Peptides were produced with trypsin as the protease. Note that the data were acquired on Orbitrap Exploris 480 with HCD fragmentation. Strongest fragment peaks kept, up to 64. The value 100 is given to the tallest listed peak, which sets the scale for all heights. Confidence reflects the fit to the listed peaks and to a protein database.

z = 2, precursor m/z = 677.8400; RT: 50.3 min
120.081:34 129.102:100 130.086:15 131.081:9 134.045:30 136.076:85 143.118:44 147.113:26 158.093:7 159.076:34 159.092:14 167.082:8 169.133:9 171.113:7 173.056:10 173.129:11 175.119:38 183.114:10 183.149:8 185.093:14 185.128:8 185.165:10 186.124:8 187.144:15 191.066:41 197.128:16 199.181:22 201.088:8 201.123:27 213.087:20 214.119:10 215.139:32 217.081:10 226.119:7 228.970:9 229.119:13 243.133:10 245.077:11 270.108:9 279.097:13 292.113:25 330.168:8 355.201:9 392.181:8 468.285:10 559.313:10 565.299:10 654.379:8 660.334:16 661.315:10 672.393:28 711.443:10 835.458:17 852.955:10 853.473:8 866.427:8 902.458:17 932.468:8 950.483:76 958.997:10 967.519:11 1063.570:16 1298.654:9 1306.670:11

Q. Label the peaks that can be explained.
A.
134.045 → y1
191.066 → y2
292.113 → y3
559.313 → b5
672.393 → b6
835.458 → b7
950.483 → b8
1063.570 → b9
173.056 → y2-H2O
654.379 → b6-H2O
932.468 → b8-H2O
330.168 → VET internal
392.181 → LYD internal
136.076 → immonium Y

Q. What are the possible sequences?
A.
  KVETTLYDLTGD | very high, 99%

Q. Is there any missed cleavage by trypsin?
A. Yes; the enzyme missed 1, after K1.

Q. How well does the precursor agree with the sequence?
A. The calculated m/z comes out at 677.8405, for an error of -0.7 ppm.

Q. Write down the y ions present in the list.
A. y1, y2 and y3.